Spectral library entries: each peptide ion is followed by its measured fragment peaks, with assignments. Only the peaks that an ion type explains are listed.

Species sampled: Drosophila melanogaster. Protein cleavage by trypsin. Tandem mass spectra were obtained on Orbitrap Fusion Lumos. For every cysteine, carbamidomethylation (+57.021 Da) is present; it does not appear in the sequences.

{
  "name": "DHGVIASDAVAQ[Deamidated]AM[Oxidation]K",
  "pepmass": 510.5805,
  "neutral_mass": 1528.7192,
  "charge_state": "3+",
  "data": {"129.101": [33, "y1-H2O+"],"130.085": [19, "y1-NH3+"],"147.111": [32, "y1+"],"253.090": [21, "b2+"],"282.123": [34, "a3+"],"294.151": [18, "y2+"],"310.117": [77, "b3+"],"365.187": [32, "y3+"],"409.179": [37, "b4+"],"494.229": [34, "y4+"],"501.265": [60, "y5-CH4SO+"],"522.267": [44, "b5+"],"565.266": [100, "y5+"],"593.311": [39, "b6+"],"664.335": [54, "y6+"],"795.356": [73, "b8+"],"866.397": [100, "b9+"],"873.439": [33, "y9-CH4SO+"]}
}
Chance of being right: 99%

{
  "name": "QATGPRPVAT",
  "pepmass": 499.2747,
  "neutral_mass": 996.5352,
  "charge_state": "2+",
  "data": {"101.070": [2, "a1+"],"102.054": [3, "y1-H2O+"],"120.064": [16, "y1+"],"155.080": [8, "int. GP"],"172.107": [11, "a2+"],"173.091": [7, "y2-H2O+"],"182.091": [12, "b2-H2O+"],"183.075": [3, "b2-NH3+"],"191.102": [8, "y2+"],"200.101": [8, "b2+"],"283.137": [4, "b3-H2O+"],"284.125": [3, "b3-NH3+"],"297.652": [4, "b6-NH3++"],"341.143": [3, "b4-NH3+"],"387.216": [3, "y4+"],"430.737": [11, "b9-H2O++"],"439.745": [5, "b9++"],"594.298": [18, "b6-NH3+"],"611.333": [3, "b6+"],"640.376": [20, "y6+"],"679.384": [6, "y7-H2O+"],"697.396": [31, "y7+"],"780.427": [4, "y8-H2O+"],"789.433": [17, "b8-H2O+"],"790.421": [42, "b8-NH3+"],"798.443": [100, "y8+"],"807.455": [5, "b8+"],"861.456": [35, "b9-NH3+"],"869.482": [13, "y9+"]}
}
Chance of being right: 99%

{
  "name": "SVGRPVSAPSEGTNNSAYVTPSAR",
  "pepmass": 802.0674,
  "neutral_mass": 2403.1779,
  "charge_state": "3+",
  "data": {"175.119": [3, "y1+"],"400.231": [10, "b4+"],"430.240": [35, "y4+"],"531.288": [57, "y5+"],"596.354": [10, "b6+"],"630.355": [45, "y6+"],"661.324": [8, "b14-H2O++"],"683.370": [7, "b7+"],"718.839": [3, "b15-NH3++"],"727.367": [6, "b15++"],"754.416": [62, "b8+"],"761.867": [7, "b16-H2O++"],"793.413": [100, "y7+"],"797.879": [7, "b17-NH3++"],"806.383": [9, "b17++"],"864.453": [50, "y8+"],"879.417": [6, "b18-NH3++"],"938.501": [11, "b10+"],"951.481": [43, "y9+"],"1065.527": [15, "y10+"],"1067.533": [34, "b11+"],"1124.583": [10, "b12+"],"1179.587": [10, "y11+"],"1339.652": [9, "b14+"],"1435.668": [14, "b15-H2O+"],"1523.701": [21, "b16-NH3+"],"1540.726": [26, "b16+"],"1593.748": [21, "b17-H2O+"]}
}
Chance of being right: 99%